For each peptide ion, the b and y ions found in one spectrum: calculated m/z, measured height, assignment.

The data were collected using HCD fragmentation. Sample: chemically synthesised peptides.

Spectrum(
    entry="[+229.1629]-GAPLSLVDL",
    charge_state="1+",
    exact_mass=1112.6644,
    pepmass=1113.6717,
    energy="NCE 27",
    peaks={287.192: (5, "b1"), 358.229: (56, "b2"), 455.282: (5, "b3"), 568.366: (34, "b4"), 655.398: (37, "b5"), 756.450: (29, "y7"), 768.482: (66, "b6"), 827.487: (5, "y8"), 867.550: (84, "b7"), 982.577: (100, "b8")}
)

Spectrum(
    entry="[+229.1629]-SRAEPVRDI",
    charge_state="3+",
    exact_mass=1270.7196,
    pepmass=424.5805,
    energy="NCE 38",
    peaks={132.102: (6, "y1"), 237.155: (45, "b2^2"), 247.129: (7, "y2"), 272.674: (6, "b3^2"), 300.179: (16, "y5^2"), 317.202: (8, "b1"), 337.195: (100, "b4^2"), 385.722: (41, "b5^2"), 403.230: (12, "y3"), 435.256: (37, "b6^2"), 599.351: (98, "y5"), 728.394: (6, "y6"), 799.431: (11, "y7"), 869.504: (3, "b6")}
)

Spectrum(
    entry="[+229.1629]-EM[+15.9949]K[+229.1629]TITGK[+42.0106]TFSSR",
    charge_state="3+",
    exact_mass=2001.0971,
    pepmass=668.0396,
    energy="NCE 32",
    peaks={175.119: (55, "y1"), 262.151: (8, "y2"), 349.183: (11, "y3"), 359.213: (41, "b1"), 432.257: (14, "b3^2"), 482.781: (25, "b4^2"), 496.251: (13, "y4"), 539.323: (43, "b5^2"), 589.846: (22, "b6^2"), 597.299: (18, "y5"), 618.357: (100, "b7^2"), 703.410: (39, "b8^2"), 748.935: (32, "y11^2"), 753.934: (17, "b9^2"), 822.453: (16, "y12^2"), 824.426: (39, "y7"), 827.468: (9, "b10^2"), 870.984: (10, "b11^2"), 914.500: (8, "b12^2"), 925.474: (61, "y8"), 1038.558: (17, "y9"), 1139.605: (16, "y10")}
)

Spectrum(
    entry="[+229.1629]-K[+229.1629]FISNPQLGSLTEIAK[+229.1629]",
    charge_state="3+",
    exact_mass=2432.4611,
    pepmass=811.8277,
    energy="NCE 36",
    peaks={376.276: (47, "y1"), 424.294: (11, "b3^2"), 447.313: (47, "y2"), 467.810: (11, "b4^2"), 524.831: (74, "b5^2"), 560.397: (32, "y3"), 573.358: (21, "b6^2"), 587.428: (11, "b1"), 637.387: (100, "b7^2"), 689.440: (26, "y4"), 693.414: (5, "y11^2"), 693.929: (37, "b8^2"), 722.440: (26, "b9^2"), 734.497: (5, "b2"), 765.956: (26, "b10^2"), 790.487: (58, "y5"), 822.498: (5, "b11^2"), 847.581: (11, "b3"), 873.022: (5, "b12^2"), 903.571: (21, "y6"), 934.613: (11, "b4"), 990.603: (16, "y7"), 1047.625: (58, "y8"), 1048.656: (63, "b5"), 1160.709: (21, "y9"), 1273.767: (11, "b7"), 1385.820: (5, "y11")}
)

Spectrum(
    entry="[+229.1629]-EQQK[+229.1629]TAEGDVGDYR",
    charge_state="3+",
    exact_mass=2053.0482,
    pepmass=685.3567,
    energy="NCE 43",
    peaks={175.119: (20, "y1"), 338.182: (100, "y2"), 359.213: (10, "b1"), 486.798: (4, "b4^2"), 487.271: (6, "b2"), 537.321: (4, "b5^2"), 572.840: (3, "b6^2"), 609.299: (13, "y5"), 615.330: (5, "b3"), 637.361: (3, "b7^2"), 665.872: (2, "b8^2"), 723.385: (13, "b9^2"), 781.348: (3, "y7"), 858.944: (3, "b12^2"), 910.390: (1, "y8"), 981.427: (1, "y9"), 1082.475: (1, "y10")}
)

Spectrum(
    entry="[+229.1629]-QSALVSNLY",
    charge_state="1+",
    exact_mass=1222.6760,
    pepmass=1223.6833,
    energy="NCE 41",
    peaks={358.229: (45, "b1"), 445.261: (71, "b2"), 516.298: (100, "b3"), 629.382: (49, "b4"), 728.450: (12, "b5"), 815.482: (6, "b6"), 929.525: (3, "b7")}
)

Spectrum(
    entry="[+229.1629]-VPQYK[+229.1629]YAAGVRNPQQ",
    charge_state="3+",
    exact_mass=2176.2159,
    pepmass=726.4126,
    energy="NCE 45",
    peaks={147.076: (5, "y1"), 275.135: (3, "y2"), 329.239: (100, "b1"), 372.188: (21, "y3"), 426.291: (2, "b2"), 537.839: (10, "b5^2"), 552.283: (2, "y10^2"), 554.350: (9, "b3"), 619.371: (8, "b6^2"), 642.332: (6, "y5"), 654.889: (9, "b7^2"), 690.408: (8, "b8^2"), 717.413: (7, "b4"), 718.919: (10, "b9^2"), 730.912: (4, "y11^2"), 741.400: (3, "y6"), 768.453: (3, "b10^2"), 798.422: (9, "y7"), 812.444: (8, "y12^2"), 869.459: (11, "y8"), 876.473: (4, "y13^2"), 925.000: (9, "y14^2"), 940.496: (13, "y9"), 1103.559: (15, "y10"), 1460.817: (3, "y11")}
)

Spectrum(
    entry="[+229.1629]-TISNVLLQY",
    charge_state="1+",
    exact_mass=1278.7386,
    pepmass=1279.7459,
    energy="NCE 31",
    peaks={310.140: (1, "y2"), 331.218: (16, "b1"), 444.302: (20, "b2"), 531.334: (16, "b3"), 645.377: (69, "b4"), 744.445: (98, "b5"), 857.529: (100, "b6"), 970.613: (49, "b7"), 1098.672: (20, "b8")}
)

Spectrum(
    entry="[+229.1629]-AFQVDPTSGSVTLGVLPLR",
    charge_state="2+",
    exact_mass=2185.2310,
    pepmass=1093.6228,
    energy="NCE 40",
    peaks={175.119: (16, "y1"), 301.207: (42, "b1"), 385.256: (13, "y3"), 448.276: (28, "b2"), 498.340: (6, "y4"), 576.334: (45, "b3"), 597.408: (2, "y5"), 654.430: (5, "y6"), 675.403: (12, "b4"), 767.514: (4, "y7"), 790.430: (53, "b5"), 868.561: (5, "y8"), 967.630: (2, "y9"), 988.530: (3, "b7"), 1054.662: (3, "y10"), 1075.562: (2, "b8"), 1111.683: (5, "y11"), 1132.584: (2, "b9"), 1198.715: (7, "y12"), 1219.616: (3, "b10"), 1299.763: (3, "y13"), 1318.684: (2, "b11"), 1396.816: (100, "y14"), 1419.732: (1, "b12"), 1511.843: (7, "y15"), 1589.837: (1, "b14"), 1610.911: (3, "y16"), 1738.970: (2, "y17"), 1886.038: (3, "y18")}
)

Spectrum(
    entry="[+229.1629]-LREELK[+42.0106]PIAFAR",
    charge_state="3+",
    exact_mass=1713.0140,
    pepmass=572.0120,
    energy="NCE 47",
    peaks={175.119: (100, "y1"), 246.156: (8, "y2"), 250.181: (12, "b2^2"), 314.703: (10, "b3^2"), 343.254: (20, "b1"), 379.224: (35, "b4^2"), 393.224: (9, "y3"), 435.766: (11, "b5^2"), 464.262: (38, "y4"), 499.355: (4, "b2"), 520.819: (57, "b6^2"), 569.345: (18, "b7^2"), 577.346: (21, "y5"), 625.887: (15, "b8^2"), 628.398: (5, "b3"), 674.398: (67, "y6"), 686.391: (4, "y11^2"), 757.441: (15, "b4"), 844.504: (11, "y7"), 870.525: (25, "b5"), 957.588: (5, "y8"), 1040.630: (11, "b6")}
)

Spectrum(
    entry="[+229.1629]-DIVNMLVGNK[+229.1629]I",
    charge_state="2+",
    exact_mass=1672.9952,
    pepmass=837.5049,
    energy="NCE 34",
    peaks={345.197: (99, "b1"), 458.281: (66, "b2"), 489.360: (25, "y2"), 557.350: (57, "b3"), 603.403: (17, "y3"), 660.424: (100, "y4"), 671.393: (51, "b4"), 759.493: (53, "y5"), 771.958: (57, "b10^2"), 802.433: (58, "b5"), 872.577: (36, "y6"), 915.517: (56, "b6"), 1003.617: (21, "y7"), 1014.586: (35, "b7"), 1071.607: (9, "b8"), 1117.660: (48, "y8"), 1185.650: (8, "b9"), 1216.729: (23, "y9"), 1329.812: (13, "y10")}
)